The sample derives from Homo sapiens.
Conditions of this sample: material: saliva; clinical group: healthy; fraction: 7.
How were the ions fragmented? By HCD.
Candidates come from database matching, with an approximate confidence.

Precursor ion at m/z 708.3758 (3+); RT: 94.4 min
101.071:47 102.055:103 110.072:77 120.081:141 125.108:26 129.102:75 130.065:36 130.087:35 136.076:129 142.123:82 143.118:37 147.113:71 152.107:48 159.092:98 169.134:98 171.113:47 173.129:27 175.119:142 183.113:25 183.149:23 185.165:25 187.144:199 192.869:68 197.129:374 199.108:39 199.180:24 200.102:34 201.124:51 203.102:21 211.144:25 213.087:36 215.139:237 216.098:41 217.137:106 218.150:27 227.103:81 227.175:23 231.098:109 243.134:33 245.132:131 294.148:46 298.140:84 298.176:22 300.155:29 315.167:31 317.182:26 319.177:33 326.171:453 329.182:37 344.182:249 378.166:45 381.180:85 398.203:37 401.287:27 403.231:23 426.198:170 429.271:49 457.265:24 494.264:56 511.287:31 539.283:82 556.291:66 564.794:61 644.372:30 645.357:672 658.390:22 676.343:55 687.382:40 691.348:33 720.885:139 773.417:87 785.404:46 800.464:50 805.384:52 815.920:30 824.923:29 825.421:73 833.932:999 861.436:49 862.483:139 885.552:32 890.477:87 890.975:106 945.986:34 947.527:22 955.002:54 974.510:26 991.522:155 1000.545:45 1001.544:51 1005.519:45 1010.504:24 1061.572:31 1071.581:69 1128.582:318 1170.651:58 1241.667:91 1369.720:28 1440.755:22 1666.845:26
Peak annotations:
m/z 833.932: y14++
m/z 326.171: b3-H2O+
m/z 197.129: b2-H2O+
m/z 1128.582: y9+
m/z 344.182: b3+
m/z 215.139: b2+
m/z 187.144: a2+
m/z 426.198: internal PEAQ
m/z 991.522: y8+
m/z 175.119: y1+
m/z 120.081: imm. F
m/z 720.885: y12++
m/z 862.483: y7+
m/z 231.098: internal TE
m/z 890.975: y15++ isotope
m/z 102.055: imm. E
m/z 1241.667: y10+
m/z 890.477: y15++
m/z 298.140: internal PEA
m/z 539.283: internal PEAQI
m/z 227.103: internal PE
m/z 110.072: imm. H
m/z 825.421: y14-NH3++
m/z 564.794: y9++
m/z 676.343: internal PEAQIH
m/z 955.002: y16++
m/z 429.271: a4+
m/z 101.071: imm. Q
m/z 785.404: y13++
m/z 1005.519: y17++
m/z 199.108: internal PE-CO
m/z 213.087: internal TE-H2O
m/z 945.986: y16-H2O++
m/z 200.102: internal AQ
m/z 243.134: internal EI
m/z 824.923: y14-H2O++
m/z 1369.720: y11+
m/z 401.287: y3+
m/z 1666.845: y14+
m/z 211.144: internal IP
m/z 199.180: internal LL-CO
m/z 457.265: b4+
m/z 183.149: internal IP-CO
m/z 403.231: y6++
m/z 227.175: internal LL
m/z 658.390: y5+
m/z 1440.755: y12+
m/z 203.102: internal TE-CO
Shortlist:
1. LTEIPEAQIHEGFQELLR (confidence 99%)
Monoisotopic mass: 2122.1059 Da
Precursor error: -0.1 ppm
Cleavages seen: 15 of 17
Protein match: Alpha-1-antitrypsin (SERPINA1, P01009)
Location: 108-125
Order not shown by the fragments: Q14-E15